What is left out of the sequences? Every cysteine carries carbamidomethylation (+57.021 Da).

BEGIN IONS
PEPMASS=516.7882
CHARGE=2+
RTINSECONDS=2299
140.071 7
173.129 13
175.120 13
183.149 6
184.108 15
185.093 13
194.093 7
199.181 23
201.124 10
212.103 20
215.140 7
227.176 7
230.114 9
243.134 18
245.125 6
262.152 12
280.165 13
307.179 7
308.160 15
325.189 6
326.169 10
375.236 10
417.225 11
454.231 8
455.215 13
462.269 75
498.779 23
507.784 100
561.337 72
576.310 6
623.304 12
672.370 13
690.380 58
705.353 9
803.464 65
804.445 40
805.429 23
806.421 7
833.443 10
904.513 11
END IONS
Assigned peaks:
175.120 → y1 +R
262.152 → y2 +S
375.236 → y3 +L
462.269 → y4 +S
561.337 → y5 +V
690.380 → y6 +E
803.464 → y7 +L
904.513 → y8 +T
230.114 → b2 +QT
245.125 → y2-NH3
672.370 → y6-H2O
212.103 → b2-H2O
325.189 → b3-H2O
326.169 → b3-NH3
454.231 → b4-H2O
455.215 → b4-NH3
507.784 → p-H2O^2
173.129 → SL-CO internal
201.124 → SL internal
215.140 → TL internal
243.134 → LE internal
Best match: QTLEVSLSR
Chance of being right: 0.99
PTMs: none
Elemental formula: C43H77N13O16
Mass error: +0.7 ppm
Share of listed intensity explained: 68%
Protein match: NFATC2-interacting protein (NFATC2IP, Q8NCF5)
Protein positions: 359-367
Organism: Homo sapiens
Neutral mass: 1031.562 Da
Order not fixed by the main ion series: none

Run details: The sample was obtained from Homo sapiens. Fragmentation: HCD.